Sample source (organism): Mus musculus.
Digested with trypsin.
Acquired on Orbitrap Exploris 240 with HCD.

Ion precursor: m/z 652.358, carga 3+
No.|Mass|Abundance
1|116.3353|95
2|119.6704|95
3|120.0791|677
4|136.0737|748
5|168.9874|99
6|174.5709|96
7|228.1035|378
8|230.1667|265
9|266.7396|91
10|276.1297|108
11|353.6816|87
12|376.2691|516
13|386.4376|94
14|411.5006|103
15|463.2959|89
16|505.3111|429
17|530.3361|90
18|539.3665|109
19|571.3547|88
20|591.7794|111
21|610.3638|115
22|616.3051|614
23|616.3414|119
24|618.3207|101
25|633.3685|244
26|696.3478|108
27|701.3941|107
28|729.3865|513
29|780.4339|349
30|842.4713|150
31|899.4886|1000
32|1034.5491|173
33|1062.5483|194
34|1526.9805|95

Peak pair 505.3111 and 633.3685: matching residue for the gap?
Peak-to-peak difference 128.0574; matches glutamine (Q), residue mass 128.0586.

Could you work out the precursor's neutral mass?
Using (m/z − 1.00728) × 3, the mass is 1954.052 Da.

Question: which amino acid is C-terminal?
It is lysine (K).

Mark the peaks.
y1 +K[TMT6plex] at 376.2691, y2 +E at 505.3111, y3 +Q at 633.3685, y4 +F at 780.4339, b3 +[TMT6plex]-EQE at 616.3051, b4 +L at 729.3865, b5 +L at 842.4713, b6 +G at 899.4886, b7 +Y at 1062.5483, y3-NH3 at 616.3414, a4 at 701.3941, internal FQ at 276.1297, imm. F at 120.0791, imm. Y at 136.0737, intact tag at 230.1667

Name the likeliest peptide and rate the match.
{"[TMT6plex]-EQELLGYLFQEK[TMT6plex]": "99%"}